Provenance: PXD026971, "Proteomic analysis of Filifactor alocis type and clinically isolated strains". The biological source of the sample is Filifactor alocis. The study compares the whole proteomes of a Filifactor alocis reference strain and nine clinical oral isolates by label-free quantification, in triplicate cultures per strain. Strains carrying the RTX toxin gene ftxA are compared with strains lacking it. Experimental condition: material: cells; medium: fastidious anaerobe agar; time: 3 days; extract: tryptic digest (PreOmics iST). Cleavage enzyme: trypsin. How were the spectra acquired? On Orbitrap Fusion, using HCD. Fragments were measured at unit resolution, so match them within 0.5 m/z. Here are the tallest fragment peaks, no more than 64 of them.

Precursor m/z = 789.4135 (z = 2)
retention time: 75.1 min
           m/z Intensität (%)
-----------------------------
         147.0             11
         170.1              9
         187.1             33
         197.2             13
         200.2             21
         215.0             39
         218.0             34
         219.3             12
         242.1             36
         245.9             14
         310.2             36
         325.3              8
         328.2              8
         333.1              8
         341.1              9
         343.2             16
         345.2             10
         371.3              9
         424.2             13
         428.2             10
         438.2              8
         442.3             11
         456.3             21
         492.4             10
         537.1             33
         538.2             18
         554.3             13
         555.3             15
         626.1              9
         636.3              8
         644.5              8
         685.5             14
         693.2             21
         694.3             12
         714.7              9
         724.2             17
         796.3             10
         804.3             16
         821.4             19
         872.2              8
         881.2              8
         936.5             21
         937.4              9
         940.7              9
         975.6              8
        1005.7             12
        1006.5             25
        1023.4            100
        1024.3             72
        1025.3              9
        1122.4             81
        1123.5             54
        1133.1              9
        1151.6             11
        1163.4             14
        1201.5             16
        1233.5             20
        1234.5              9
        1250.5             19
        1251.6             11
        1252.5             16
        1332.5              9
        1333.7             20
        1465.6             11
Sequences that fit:
1) LTIQVSDQGVGFDAK [0.99]
Calculated mass: 1576.8097 Da; Mass error: +1.7 ppm; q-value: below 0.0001; Protein's organism: Filifactor alocis; Order not shown by the fragments: L1-T2, G11-F12
Labelled peaks: 147.0 (y1 +K); 218.0 (y2 +A); 333.1 (y3 +D); 537.1 (y5 +GF); 636.3 (y6 +V); 693.2 (y7 +G); 821.4 (y8 +Q); 936.5 (y9 +D); 1023.4 (y10 +S); 1122.4 (y11 +V); 1250.5 (y12 +Q); 215.0 (b2 +LT); 328.2 (b3 +I); 456.3 (b4 +Q); 555.3 (b5 +V); 804.3 (y8-NH3); 1233.5 (y12-NH3); 197.2 (b2-H2O); 310.2 (b3-H2O); 438.2 (b4-H2O); 187.1 (a2); 428.2 (a4); 694.3 (y7 M+1); 937.4 (y9 M+1); 1024.3 (y10 M+1); 1123.5 (y11 M+1); 1234.5 (y12-NH3 M+1); 1251.6 (y12 M+1)